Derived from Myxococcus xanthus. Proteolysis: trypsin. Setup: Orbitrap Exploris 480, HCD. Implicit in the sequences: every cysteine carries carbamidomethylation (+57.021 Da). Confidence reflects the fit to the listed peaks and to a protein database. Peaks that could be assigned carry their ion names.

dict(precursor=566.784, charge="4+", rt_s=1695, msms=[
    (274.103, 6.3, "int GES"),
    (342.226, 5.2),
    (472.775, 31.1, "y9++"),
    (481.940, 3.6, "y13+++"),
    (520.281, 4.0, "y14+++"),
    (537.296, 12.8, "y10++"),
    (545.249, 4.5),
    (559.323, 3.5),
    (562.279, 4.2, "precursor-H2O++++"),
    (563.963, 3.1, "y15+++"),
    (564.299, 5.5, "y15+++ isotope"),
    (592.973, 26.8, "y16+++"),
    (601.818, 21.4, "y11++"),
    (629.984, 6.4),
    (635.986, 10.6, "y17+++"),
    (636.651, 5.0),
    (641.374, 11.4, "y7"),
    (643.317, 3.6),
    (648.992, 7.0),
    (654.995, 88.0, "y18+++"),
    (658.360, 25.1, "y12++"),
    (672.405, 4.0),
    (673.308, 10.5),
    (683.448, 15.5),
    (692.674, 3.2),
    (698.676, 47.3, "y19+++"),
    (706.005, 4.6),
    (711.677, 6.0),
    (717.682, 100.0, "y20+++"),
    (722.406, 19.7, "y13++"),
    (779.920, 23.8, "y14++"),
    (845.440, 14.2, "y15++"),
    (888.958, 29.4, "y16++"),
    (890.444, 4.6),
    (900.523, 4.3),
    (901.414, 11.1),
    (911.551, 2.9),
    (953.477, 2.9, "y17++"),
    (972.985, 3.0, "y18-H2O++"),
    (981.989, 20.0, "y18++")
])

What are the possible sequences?
LGMGESMDKLEEFRPAGLAGR (confidence 99%)

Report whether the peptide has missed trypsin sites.
Yes, 1; the enzyme did not cut after K9.